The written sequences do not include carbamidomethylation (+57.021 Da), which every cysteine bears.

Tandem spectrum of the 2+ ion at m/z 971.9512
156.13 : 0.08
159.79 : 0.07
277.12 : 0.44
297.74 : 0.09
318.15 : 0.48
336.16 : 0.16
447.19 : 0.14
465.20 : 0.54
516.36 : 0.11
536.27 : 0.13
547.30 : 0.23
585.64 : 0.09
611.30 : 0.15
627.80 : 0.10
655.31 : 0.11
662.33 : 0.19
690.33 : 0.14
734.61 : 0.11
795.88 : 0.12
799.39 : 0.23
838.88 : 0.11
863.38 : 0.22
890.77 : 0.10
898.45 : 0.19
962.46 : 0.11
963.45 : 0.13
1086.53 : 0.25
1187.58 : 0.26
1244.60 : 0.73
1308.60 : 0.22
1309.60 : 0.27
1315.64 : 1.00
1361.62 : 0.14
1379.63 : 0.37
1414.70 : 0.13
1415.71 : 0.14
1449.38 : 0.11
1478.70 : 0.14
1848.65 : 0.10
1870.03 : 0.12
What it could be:
- STFEVAGTSTVHDW(+3.99)VM(+15.99)R [toss-up]
Fragment annotation: b3-H2O = 318.15 | b3 = 336.16 | b4-H2O = 447.19 | b4 = 465.20 | y4-CH4SO = 547.30 | y4 = 611.30 | y5-CH4SO = 662.33 | y6-CH4SO = 799.39 | y6 = 863.38 | y7-CH4SO = 898.45 | y7 = 962.46 | y7 isotope = 963.45 | y9-CH4SO = 1086.53 | y10-CH4SO = 1187.58 | y11-CH4SO = 1244.60 | y11 = 1308.60 | y11 isotope = 1309.60 | y12-CH4SO = 1315.64 | y12-H2O = 1361.62 | y12 = 1379.63 | y13-CH4SO = 1414.70 | y13-CH4SO isotope = 1415.71 | y13 = 1478.70

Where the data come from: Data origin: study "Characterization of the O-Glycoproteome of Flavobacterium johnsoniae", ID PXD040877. The sample was sourced from Flavobacterium johnsoniae UW101. Sample details: strain: UW101; extract: SDS-PAGE gel bands, trypsin digest. Proteolysis was carried out with trypsin. MS/MS acquired on Orbitrap Fusion Lumos.